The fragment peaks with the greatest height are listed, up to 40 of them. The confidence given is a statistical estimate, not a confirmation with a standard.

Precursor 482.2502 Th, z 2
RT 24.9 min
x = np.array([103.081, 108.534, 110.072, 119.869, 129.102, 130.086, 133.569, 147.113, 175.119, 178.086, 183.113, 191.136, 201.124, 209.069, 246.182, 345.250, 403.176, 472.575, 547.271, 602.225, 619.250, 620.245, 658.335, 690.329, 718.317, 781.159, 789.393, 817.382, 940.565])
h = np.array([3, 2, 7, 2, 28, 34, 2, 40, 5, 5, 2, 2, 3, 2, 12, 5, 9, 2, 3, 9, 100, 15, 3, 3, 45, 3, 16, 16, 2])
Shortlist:
1. RMDTDVVK 0.98
Elemental formula: C39H70N12O14S
Share of listed intensity explained: 84%
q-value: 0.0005
Protein: Ubiquitin-conjugating enzyme E2 H (UBE2H, P62256)
Peak assignments: 129.10 y1-H2O | 130.09 y1-NH3 | 147.11 y1 | 246.18 y2 | 345.25 y3 | 403.18 b3 | 602.23 b5-NH3 | 619.25 b5 | 658.34 y6-H2O | 690.33 a6 | 718.32 b6 | 789.39 a7 | 817.38 b7

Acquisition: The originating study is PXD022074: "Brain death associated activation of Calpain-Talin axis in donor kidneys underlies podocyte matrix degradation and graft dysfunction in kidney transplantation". Source organism: Homo sapiens. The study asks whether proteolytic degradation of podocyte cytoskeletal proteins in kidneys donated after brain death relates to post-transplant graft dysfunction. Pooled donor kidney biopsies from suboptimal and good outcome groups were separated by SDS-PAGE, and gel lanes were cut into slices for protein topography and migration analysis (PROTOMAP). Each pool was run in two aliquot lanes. The sample: run type: fraction series; material: kidney cortex biopsy, pooled; fraction: gel slice 20. The proteins underwent trypsin digestion. Instrument: Q Exactive HF.